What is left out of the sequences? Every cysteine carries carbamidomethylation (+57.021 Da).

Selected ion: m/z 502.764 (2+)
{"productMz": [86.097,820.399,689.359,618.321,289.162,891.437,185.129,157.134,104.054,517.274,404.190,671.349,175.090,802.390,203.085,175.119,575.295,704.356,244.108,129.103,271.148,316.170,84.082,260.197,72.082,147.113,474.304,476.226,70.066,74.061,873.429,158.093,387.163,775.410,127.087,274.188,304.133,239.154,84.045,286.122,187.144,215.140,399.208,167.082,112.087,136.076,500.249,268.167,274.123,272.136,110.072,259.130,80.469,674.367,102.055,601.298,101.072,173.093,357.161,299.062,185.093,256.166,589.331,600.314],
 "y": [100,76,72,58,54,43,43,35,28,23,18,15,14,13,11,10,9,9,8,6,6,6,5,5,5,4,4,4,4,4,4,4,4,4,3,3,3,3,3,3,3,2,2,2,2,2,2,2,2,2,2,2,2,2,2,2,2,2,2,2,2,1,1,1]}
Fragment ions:
86.097,imm L/I
820.399,y8
689.359,y7
618.321,y6
289.162,y3
891.437,y9
185.129,b2
157.134,a2
104.054,imm M
517.274,y5
404.190,y4
671.349,y7-H2O
175.090,AM-CO internal
802.390,y8-H2O
203.085,AM internal
175.119,y1
316.170,b3
74.061,imm T
873.429,y9-H2O
158.093,y1-NH3
387.163,y4-NH3
304.133,MAT internal
286.122,MAT-H2O internal
187.144,TL-CO internal
215.140,TL internal
112.087,imm R-NH3
500.249,y5-NH3
274.123,AMA internal
272.136,y3-NH3
601.298,y6-NH3
173.093,AT internal
600.314,y6-H2O
Candidates:
- IAMATLDGGR - 99%
Explained intensity: 85%
Bonds covered: 8 of 9
Order taken from the database: none

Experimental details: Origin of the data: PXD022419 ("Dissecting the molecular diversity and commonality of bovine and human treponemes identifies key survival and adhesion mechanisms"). Sample conditions: organism: Treponema phagedenis; material: cell pellet. Protease used: trypsin. The experiment used Q Exactive as its mass spectrometer.